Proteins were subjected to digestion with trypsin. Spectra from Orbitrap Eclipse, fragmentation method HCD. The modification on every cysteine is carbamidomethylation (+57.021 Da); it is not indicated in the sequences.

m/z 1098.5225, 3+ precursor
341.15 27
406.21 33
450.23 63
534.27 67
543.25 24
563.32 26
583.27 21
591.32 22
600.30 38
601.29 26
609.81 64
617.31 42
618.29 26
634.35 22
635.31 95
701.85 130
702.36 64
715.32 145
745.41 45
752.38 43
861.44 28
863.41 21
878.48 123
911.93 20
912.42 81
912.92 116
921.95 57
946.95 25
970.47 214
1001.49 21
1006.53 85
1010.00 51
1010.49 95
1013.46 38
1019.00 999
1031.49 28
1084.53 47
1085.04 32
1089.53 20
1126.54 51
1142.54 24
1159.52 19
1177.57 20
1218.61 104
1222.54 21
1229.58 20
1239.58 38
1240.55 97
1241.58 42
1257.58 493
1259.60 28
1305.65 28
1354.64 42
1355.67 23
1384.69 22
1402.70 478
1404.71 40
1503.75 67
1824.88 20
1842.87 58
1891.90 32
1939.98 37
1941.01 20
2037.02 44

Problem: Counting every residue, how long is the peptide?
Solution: The peptide is 30 residues long.

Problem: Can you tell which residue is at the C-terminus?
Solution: Arginine, symbol R.

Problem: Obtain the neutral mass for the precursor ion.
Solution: By the relation M = (m/z − 1.00728) × 3, M is 3292.546 Da.

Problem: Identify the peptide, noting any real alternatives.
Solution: DKENLDPSNLMPPPNQTPSPDQPFALSTSR, 0.99

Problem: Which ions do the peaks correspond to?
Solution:
450.23: y4
563.32: y5
634.35: y6
878.48: y8
1006.53: y9
1218.61: y11
609.81: y11^2
1305.65: y12
1402.70: y13
701.85: y13^2
1503.75: y14
752.38: y14^2
1842.87: y17
921.95: y17^2
1939.98: y18
970.47: y18^2
2037.02: y19
1019.00: y19^2
1084.53: y20^2
600.30: b5
715.32: b6
1013.46: b9
1126.54: b10
1257.58: b11
1354.64: b12
1891.90: b17
861.44: y8-17
601.29: y11-17^2
1384.69: y13-18
1824.88: y17-18
1010.00: y19-18^2
1010.49: y19-17^2
583.27: b5-17
1239.58: b11-18
1240.55: b11-17
1229.58: a11
341.15: int. PDQ
406.21: int. PPPN
534.27: int. PPPNQ
635.31: int. PPPNQT

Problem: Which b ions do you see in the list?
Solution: b5, b6, b9, b10, b11, b12 and b17.

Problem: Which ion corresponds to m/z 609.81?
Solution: The ion at m/z 609.81 is y11^2, corresponding to the last 11 residues (PDQPFALSTSR), charge 2+.